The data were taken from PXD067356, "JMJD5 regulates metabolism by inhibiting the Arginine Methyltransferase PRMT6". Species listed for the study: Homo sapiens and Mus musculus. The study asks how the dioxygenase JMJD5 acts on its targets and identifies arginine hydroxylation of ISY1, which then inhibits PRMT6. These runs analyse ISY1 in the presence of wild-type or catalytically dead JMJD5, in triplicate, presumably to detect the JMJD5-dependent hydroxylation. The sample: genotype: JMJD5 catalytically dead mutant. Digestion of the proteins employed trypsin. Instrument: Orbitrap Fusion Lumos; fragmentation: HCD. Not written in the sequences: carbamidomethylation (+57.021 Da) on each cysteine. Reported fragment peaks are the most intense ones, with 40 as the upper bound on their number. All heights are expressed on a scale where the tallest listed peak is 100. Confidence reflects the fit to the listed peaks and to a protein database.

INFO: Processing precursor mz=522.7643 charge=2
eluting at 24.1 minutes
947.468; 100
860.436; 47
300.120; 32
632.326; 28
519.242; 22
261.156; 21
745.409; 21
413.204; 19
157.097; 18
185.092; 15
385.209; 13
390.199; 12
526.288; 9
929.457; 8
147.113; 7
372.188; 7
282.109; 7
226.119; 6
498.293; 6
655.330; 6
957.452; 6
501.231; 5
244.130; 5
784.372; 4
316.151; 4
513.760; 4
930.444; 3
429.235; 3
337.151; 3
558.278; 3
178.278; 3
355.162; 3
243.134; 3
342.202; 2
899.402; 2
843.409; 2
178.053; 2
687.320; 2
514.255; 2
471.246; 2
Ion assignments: 147.113 = y1 +K, 261.156 = y2 +N, 390.199 = y3 +E, 519.242 = y4 +E, 632.326 = y5 +L, 745.409 = y6 +L, 860.436 = y7 +D, 947.468 = y8 +S, 185.092 = b2 +PS, 300.120 = b3 +D, 413.204 = b4 +L, 526.288 = b5 +L, 655.330 = b6 +E, 784.372 = b7 +E, 244.130 = y2-NH3, 372.188 = y3-H2O, 501.231 = y4-H2O, 843.409 = y7-NH3, 929.457 = y8-H2O, 930.444 = y8-NH3, 282.109 = b3-H2O, 157.097 = a2, 385.209 = a4, 498.293 = a5, 513.760 = precursor-H2O^2, 514.255 = precursor-NH3^2, 243.134 = internal LE, 316.151 = internal SDL, 342.202 = internal DLL, 429.235 = internal SDLL, 471.246 = internal DLLE
Best match: PSDLLEENK
ID confidence: 0.99
Mods: none
Chemical formula: C44H73N11O18
Calculated monoisotopic mass: 1043.5135 Da
Mass error: +0.5 ppm
Explained intensity: 94%
Cleavages seen: 8 of 8
Source protein: RalBP1-associated Eps domain-containing protein 1 (REPS1, Q96D71)
Protein positions: 488-496
Measured neutral mass: 1043.514 Da